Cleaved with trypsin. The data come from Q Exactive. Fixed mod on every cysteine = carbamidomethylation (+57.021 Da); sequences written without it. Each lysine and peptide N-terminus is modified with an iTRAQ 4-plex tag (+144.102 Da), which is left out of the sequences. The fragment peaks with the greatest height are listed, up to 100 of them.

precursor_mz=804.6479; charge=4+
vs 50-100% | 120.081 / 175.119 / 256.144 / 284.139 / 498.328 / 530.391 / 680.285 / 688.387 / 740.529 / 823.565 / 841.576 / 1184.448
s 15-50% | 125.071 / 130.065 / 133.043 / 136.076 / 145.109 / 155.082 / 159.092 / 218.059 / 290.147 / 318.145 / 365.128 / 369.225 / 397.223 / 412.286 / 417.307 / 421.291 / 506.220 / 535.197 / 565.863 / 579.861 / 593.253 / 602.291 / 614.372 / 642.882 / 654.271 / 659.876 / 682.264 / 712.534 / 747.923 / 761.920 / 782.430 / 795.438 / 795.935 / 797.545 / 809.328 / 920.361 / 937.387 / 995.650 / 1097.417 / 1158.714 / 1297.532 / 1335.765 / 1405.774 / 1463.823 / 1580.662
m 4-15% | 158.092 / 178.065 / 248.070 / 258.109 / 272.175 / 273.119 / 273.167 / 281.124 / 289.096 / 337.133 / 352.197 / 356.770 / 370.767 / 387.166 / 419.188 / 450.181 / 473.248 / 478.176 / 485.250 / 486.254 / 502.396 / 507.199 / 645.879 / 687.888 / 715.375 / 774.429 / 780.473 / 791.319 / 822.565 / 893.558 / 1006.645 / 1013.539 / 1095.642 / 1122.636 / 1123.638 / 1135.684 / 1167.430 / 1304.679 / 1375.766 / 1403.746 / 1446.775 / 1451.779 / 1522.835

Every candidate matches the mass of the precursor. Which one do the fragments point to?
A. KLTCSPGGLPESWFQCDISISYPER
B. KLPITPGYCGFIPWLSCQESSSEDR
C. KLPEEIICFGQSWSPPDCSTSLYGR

Which one? B, KLPITPGYCGFIPWLSCQESSSEDR. Count of matched b and y ions: 3 for A, 27 for B and 3 for C.

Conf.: confident
Fragment annotation:
imm F: 120.081
imm C(cam): 133.043
imm Y: 136.076
tag ion: 145.109
int PG: 155.082
y1-NH3+: 158.092
imm W: 159.092
y1+: 175.119
int CG: 218.059
int SC: 248.070
int PW-CO: 256.144
int QE: 258.109
y2-NH3+: 273.119
int PW: 284.139
int CQ: 289.096
y2+: 290.147
int PGY: 318.145
int CGF: 365.128
b4++: 370.767
int IPW: 397.223
b5-H2O++: 412.286
b1+: 417.307
y3+: 419.188
b5++: 421.291
int PGYC: 478.176
b7++: 498.328
a2+: 502.396
y4+: 506.220
b2+: 530.391
int PGYCG: 535.197
b8++: 579.861
y5+: 593.253
b9++: 659.876
y6+: 680.285
int PGYCGF: 682.264
b10++: 688.387
a4+: 712.534
b4+: 740.529
b11++: 761.920
y7-H2O+: 791.319
y7+: 809.328
b5-H2O+: 823.565
b5+: 841.576
y8-NH3+: 920.361
y8+: 937.387
b7+: 995.650
y9+: 1097.417
b8+: 1158.714
y10-NH3+: 1167.430
y10+: 1184.448
y11+: 1297.532
b10+: 1375.766
b11+: 1522.835
y13+: 1580.662